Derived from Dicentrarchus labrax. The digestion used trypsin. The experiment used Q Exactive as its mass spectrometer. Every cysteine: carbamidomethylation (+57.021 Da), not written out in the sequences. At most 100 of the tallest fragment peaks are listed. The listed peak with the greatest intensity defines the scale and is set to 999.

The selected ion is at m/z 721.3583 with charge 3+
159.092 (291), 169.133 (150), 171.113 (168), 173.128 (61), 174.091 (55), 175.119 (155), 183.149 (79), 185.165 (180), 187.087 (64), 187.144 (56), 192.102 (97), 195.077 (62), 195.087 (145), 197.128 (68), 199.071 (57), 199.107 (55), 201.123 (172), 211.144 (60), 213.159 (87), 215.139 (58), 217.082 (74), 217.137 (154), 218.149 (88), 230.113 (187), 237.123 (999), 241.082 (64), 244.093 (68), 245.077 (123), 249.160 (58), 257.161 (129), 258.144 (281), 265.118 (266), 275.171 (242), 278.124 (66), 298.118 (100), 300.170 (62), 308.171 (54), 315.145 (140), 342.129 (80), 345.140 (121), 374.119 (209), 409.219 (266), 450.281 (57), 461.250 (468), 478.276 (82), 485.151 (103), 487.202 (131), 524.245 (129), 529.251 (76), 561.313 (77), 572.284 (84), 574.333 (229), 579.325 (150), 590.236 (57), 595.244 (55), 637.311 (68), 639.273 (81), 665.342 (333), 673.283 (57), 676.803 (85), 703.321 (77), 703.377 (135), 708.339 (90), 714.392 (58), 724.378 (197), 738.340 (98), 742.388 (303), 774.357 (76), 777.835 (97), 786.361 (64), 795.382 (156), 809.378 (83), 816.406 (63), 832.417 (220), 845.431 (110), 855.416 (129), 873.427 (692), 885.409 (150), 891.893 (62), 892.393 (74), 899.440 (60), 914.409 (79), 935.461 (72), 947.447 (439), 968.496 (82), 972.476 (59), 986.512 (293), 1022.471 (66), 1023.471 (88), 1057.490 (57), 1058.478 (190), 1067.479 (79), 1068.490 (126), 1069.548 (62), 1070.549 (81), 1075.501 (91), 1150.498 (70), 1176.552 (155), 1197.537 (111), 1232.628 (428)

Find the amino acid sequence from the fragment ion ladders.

The neutral mass is 2161.053 Da for the 3+ precursor at m/z 721.3583.

y series, reading in from the C-terminus, initial value water plus a proton (19.018):
y2 275.171: +256.153 = a gap consistent with K + Q
y3 461.250: +186.079 = W
y4 574.333: +113.083 = L/I
y5 703.377: +129.044 = E
y6 832.417: +129.040 = E
y7 947.447: +115.030 = D
y8 1075.501: +128.054 = Q
y9 1176.552: +101.051 = T
Remainder from the last y ion to MH+: 985.51 = a gap, not read here

Beginning at a proton (1.007), read the b ions from the N-terminus:
b2 171.113: +170.106 = a gap consistent with A + V, or G + L/I
b? 478.276: +307.163 = a gap, not read here
b? 579.325: +101.049 = T
b? 742.388: +163.063 = Y
b? 873.427: +131.039 = M
b? 986.512: +113.085 = L/I

So far the sequence reads [gap 170.106][gap 307.163]TYMLTQDEELW[gap 256.153], with masses in place of the unread parts. Read L as L or I.

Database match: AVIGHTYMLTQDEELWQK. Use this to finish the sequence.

- AV: calculated 170.106, observed 170.106
- IGH: calculated 307.164, observed 307.163
- QK: calculated 256.154, observed 256.153
Its calculated mass is 2161.051 Da, and the precursor gives 2161.053.

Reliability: almost certain
Matched peaks: {"275.171": "y2", "461.250": "y3", "574.333": "y4", "703.377": "y5", "832.417": "y6", "947.447": "y7", "1075.501": "y8", "1176.552": "y9", "171.113": "b2", "478.276": "b5", "579.325": "b6", "742.388": "b7", "873.427": "b8", "986.512": "b9", "257.161": "y2-H2O", "258.144": "y2-NH3", "1057.490": "y8-H2O", "1058.478": "y8-NH3", "529.251": "y8-H2O++", "561.313": "b6-H2O", "724.378": "b7-H2O", "855.416": "b8-H2O", "968.496": "b9-H2O", "1069.548": "b10-H2O", "786.361": "b14-NH3++", "450.281": "a5", "714.392": "a7", "845.431": "a8", "308.171": "internal-IGH", "345.140": "internal-TQD", "374.119": "internal-DEE", "409.219": "internal-IGHT", "487.202": "internal-DEEL", "159.092": "W immonium", "1070.549": "b10-H2O isotope"}